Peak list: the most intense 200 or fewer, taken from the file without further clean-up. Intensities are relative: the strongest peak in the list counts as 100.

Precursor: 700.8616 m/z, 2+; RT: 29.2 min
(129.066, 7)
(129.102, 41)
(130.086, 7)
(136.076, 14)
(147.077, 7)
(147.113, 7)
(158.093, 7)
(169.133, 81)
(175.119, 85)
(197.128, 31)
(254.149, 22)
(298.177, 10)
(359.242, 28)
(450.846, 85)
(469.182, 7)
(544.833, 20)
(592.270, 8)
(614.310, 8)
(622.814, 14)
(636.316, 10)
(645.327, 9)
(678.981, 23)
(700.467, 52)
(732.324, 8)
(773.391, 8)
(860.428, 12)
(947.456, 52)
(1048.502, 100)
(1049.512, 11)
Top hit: GVPVTSSQNGDALR
Confidence: secure, 99%
Theoretical neutral mass: 1399.7056 Da | Precursor mass error: +2.2 ppm | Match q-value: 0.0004
Ions assigned: y10 at 1048.502, y1 at 175.119, int VP-CO at 169.133, y9 at 947.456, a2 at 129.102, int VP at 197.128, y3 at 359.242, b3 at 254.149, y12²⁺ at 622.814, y8 at 860.428, y10 iso1 at 1049.512, int PVT at 298.177, y6 at 645.327, y7 at 773.391, y12-NH3²⁺ at 614.310, y1-NH3 at 158.093

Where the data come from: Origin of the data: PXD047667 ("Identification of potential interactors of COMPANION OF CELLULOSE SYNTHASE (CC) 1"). Organism of origin: Arabidopsis thaliana. Recorded for this sample: material: seedlings; time: 10 days growth; medium: liquid half-strength Murashige and Skoog with 1% sucrose; extract: microsomal fraction, anti-GFP immunoprecipitation. The digestion used trypsin. MS instrument: Q Exactive HF | fragmentation: HCD.